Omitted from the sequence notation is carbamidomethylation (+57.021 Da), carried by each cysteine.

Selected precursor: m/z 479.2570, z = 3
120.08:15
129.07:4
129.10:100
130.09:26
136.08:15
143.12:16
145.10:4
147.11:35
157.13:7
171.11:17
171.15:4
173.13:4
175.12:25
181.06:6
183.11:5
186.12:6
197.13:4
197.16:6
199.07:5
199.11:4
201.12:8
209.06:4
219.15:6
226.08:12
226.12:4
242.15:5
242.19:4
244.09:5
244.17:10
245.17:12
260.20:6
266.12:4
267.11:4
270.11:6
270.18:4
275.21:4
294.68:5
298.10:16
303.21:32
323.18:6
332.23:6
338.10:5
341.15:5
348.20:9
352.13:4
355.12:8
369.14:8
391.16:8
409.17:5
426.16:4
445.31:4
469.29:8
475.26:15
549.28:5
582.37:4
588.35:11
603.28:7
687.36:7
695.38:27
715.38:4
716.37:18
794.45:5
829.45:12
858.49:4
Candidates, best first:
- ENEVAVVPEHGKK (prob. 0.99)
PTMs: none
Formula: C62H102N18O21
Calculated monoisotopic mass: 1434.7467 Da
Observed mass: 1434.749 Da
Cleavage: one end was not made by the enzyme
Stretches of unproven order: E1-N2, E3-V6, P8-E9
Annotation:
ion	m/z
y1	147.11
y2	275.21
y3	332.23
y4	469.29
y6	695.38
y6 2+	348.20
y7	794.45
b2	244.09
y1-H2O	129.10
y1-NH3	130.09
b2-H2O	226.08
b3-H2O	355.12
VAV internal	270.18
HGK internal	323.18
PEHGK internal	549.28

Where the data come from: Digested with trypsin. The peptides were measured on Q Exactive.